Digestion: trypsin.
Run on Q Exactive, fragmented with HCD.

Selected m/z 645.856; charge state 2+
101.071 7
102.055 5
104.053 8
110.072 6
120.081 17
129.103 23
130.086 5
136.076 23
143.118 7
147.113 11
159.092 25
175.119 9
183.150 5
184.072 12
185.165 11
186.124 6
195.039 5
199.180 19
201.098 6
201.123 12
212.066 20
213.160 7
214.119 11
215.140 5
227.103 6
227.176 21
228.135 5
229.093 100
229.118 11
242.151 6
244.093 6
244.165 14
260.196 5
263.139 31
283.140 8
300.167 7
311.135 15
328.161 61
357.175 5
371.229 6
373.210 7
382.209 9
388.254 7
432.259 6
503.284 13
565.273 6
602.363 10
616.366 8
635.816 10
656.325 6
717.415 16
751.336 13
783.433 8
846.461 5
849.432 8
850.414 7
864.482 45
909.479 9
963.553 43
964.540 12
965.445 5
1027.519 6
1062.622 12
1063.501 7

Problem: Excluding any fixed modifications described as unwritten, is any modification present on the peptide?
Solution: No, nothing to report.

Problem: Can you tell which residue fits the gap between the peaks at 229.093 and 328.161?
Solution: Observed difference: 99.068. Matching residue: valine (V). Residue mass: 99.068.

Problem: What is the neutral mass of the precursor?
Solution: Computed: 1289.697 Da. Method: (m/z − 1.00728) × 2.

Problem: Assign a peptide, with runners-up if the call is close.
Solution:
1. NNVVFTLDQLK (99%)

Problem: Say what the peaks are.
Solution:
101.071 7 imm. Q
102.055 5 unassigned
104.053 8 unassigned
110.072 6 unassigned
120.081 17 imm. F
129.103 23 y1-H2O
130.086 5 y1-NH3
136.076 23 unassigned
143.118 7 unassigned
147.113 11 y1
159.092 25 unassigned
175.119 9 unassigned
183.150 5 unassigned
184.072 12 unassigned
185.165 11 unassigned
186.124 6 internal NV-CO
195.039 5 unassigned
199.180 19 unassigned
201.098 6 a2
201.123 12 internal LD-CO
212.066 20 b2-NH3
213.160 7 unassigned
214.119 11 internal NV
215.140 5 internal TL
227.103 6 unassigned
227.176 21 unassigned
228.135 5 unassigned
229.093 100 b2
229.118 11 internal LD
242.151 6 internal QL
244.093 6 internal DQ
244.165 14 unassigned
260.196 5 y2
263.139 31 unassigned
283.140 8 unassigned
300.167 7 a3
311.135 15 b3-NH3
328.161 61 b3
357.175 5 internal LDQ
371.229 6 y3-NH3
373.210 7 unassigned
382.209 9 unassigned
388.254 7 y3
432.259 6 unassigned
503.284 13 y4
565.273 6 unassigned
602.363 10 unassigned
616.366 8 y5
635.816 10 unassigned
656.325 6 unassigned
717.415 16 y6
751.336 13 unassigned
783.433 8 unassigned
846.461 5 unassigned
849.432 8 unassigned
850.414 7 unassigned
864.482 45 y7
909.479 9 unassigned
963.553 43 y8
964.540 12 unassigned
965.445 5 unassigned
1027.519 6 unassigned
1062.622 12 y9
1063.501 7 unassigned